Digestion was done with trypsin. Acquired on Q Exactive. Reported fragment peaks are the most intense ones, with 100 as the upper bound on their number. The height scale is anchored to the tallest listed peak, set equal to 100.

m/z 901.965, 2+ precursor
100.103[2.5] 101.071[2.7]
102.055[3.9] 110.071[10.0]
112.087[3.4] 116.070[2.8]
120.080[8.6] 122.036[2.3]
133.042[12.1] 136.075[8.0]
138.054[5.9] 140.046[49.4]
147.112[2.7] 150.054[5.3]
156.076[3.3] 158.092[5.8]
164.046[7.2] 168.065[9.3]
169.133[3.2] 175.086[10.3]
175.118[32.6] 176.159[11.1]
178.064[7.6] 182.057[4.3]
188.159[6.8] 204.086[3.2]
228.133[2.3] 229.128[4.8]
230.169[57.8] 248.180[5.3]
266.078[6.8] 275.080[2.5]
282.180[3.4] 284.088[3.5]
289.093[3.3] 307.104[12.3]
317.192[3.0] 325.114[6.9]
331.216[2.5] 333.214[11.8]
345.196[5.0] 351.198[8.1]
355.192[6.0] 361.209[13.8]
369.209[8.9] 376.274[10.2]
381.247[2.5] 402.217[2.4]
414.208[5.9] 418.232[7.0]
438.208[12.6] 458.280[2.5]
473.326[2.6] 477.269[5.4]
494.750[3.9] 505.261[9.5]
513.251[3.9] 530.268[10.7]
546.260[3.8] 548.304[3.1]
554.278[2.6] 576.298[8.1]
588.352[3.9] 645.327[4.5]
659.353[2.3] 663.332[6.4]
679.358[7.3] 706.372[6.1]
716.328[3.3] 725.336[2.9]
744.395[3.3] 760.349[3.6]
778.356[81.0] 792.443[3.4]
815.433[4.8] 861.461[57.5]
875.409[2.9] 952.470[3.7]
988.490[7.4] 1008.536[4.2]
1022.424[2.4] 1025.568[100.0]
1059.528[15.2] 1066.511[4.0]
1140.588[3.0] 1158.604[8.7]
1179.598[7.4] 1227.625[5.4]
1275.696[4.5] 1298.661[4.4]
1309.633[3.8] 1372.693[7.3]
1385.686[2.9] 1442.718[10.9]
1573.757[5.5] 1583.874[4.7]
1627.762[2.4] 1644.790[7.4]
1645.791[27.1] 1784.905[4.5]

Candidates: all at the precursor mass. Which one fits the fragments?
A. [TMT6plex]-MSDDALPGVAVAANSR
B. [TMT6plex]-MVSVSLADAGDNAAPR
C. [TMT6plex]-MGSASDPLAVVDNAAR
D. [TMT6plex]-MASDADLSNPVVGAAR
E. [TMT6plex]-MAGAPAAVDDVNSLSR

The answer is C.

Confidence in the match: 99%
Fragment annotation:
immonium R-NH3 112.087
y1-NH3 158.092
y1 175.118
y2-NH3 229.128
cleaved tag 230.169
PLA internal 282.180
y3 317.192
a1 333.214
b1 361.209
PLAV internal 381.247
y4-NH3 414.208
b2 418.232
a3 477.269
b3 505.261
y5 546.260
a4 548.304
b4 576.298
y6 645.327
b5 663.332
y7 744.395
b6-H2O 760.349
b6 778.356
y8 815.433
b7 875.409
b8 988.490
y10-NH3 1008.536
y10 1025.568
b9 1059.528
y11 1140.588
b10 1158.604
y12 1227.625
y13 1298.661
b12 1372.693
y14 1385.686
y15 1442.718